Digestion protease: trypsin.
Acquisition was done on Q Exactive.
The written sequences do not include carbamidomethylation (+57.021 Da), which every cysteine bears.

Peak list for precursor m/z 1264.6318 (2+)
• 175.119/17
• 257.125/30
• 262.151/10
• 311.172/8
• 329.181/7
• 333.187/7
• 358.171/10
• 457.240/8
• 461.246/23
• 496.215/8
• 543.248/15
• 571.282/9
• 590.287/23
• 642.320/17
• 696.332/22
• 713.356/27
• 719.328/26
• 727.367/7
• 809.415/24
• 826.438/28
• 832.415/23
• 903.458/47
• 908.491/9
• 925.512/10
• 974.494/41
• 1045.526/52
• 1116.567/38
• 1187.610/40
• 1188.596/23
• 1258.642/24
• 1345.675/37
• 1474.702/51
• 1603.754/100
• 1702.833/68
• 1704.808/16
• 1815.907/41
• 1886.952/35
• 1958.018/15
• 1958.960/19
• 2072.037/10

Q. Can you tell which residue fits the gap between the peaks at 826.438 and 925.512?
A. Gap of 99.074 observed, consistent with residue mass 99.068 for valine (V).

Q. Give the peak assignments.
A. y1 +R 175.119, y2 +S 262.151, y3 +A 333.187, y4 +Q 461.246, y5 +E 590.287, y6 +E 719.328, y7 +L 832.415, y8 +A 903.458, y9 +A 974.494, y10 +A 1045.526, y11 +A 1116.567, y12 +A 1187.610, y13 +A 1258.642, y14 +S 1345.675, y15 +E 1474.702, y16 +E 1603.754, y17 +V 1702.833, y18 +L 1815.907, y19 +A 1886.952, y21 +NA 2072.037, b3 +VTQ 329.181, b4 +Q 457.240, b5 +N 571.282, b6 +A 642.320, b7 +A 713.356, b8 +L 826.438, b9 +V 925.512, b3-H2O 311.172, b7-NH3 696.332, b8-NH3 809.415, b9-NH3 908.491, internal QQ 257.125, internal TQQ 358.171

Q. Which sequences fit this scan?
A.
- VTQQNAALVEESAAAAAALEEQASR | 99%

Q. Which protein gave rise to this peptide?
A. Methyl-accepting chemotaxis protein I (tsr, P02942), residues 483 to 507.

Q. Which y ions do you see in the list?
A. y1, y2, y3, y4, y5, y6, y7, y8, y9, y10, y11, y12, y13, y14, y15, y16, y17, y18, y19 and y21.

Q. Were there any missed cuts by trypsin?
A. No site was missed.